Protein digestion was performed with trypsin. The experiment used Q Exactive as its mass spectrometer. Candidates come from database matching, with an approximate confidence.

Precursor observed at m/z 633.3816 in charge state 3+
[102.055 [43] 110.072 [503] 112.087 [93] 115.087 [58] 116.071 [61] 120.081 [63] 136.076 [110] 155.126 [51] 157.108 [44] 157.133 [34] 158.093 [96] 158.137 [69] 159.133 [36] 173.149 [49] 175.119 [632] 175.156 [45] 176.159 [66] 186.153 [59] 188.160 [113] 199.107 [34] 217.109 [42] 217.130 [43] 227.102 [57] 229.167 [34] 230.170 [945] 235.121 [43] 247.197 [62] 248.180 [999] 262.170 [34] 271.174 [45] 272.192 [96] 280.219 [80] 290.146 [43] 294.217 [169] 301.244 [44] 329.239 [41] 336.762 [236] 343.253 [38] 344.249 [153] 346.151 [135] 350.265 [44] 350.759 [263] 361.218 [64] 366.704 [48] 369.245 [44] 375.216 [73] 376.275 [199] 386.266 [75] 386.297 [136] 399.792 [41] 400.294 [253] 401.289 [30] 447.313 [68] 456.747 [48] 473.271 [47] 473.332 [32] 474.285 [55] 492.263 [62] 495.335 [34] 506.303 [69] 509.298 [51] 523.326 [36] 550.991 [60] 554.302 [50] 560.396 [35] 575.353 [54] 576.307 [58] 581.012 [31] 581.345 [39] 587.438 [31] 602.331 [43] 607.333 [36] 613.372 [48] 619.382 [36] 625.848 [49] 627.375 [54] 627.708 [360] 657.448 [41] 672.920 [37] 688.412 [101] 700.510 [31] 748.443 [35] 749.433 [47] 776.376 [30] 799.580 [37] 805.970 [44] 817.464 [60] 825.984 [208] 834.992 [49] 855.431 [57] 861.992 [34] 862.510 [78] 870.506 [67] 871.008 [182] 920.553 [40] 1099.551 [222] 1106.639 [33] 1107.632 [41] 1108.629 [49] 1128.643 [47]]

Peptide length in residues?
12 residues.

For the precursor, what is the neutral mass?
That works out to 1897.123 Da: (m/z − 1.00728) × 3.

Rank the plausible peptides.
(tmt)-K(tmt)LVPFATELHER
Conf.: 0.95
Other possibilities: none in contention

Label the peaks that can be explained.
102.055 is imm(E), 110.072 is imm(H), 112.087 is imm(R-17), 120.081 is imm(F), 157.108 is y1-18, 158.093 is y1-17, 175.119 is y1, 230.170 is cleaved tag, 294.217 is b1^2, 350.759 is b2^2, 400.294 is b3^2, 554.302 is y4, 627.375 is precursor-18^3, 627.708 is precursor-17^3, 672.920 is b8^2, 700.510 is b2, 799.580 is b3, 855.431 is y7, 862.510 is b11^2, 1099.551 is y9

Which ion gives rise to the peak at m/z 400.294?
m/z 400.294 is labelled b3^2, which refers to the first 3 residues (KLV), charge 2+.

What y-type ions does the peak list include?
y1, y4, y7 and y9.

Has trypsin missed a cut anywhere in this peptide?
Cleavage did not occur after K1; the total is 1.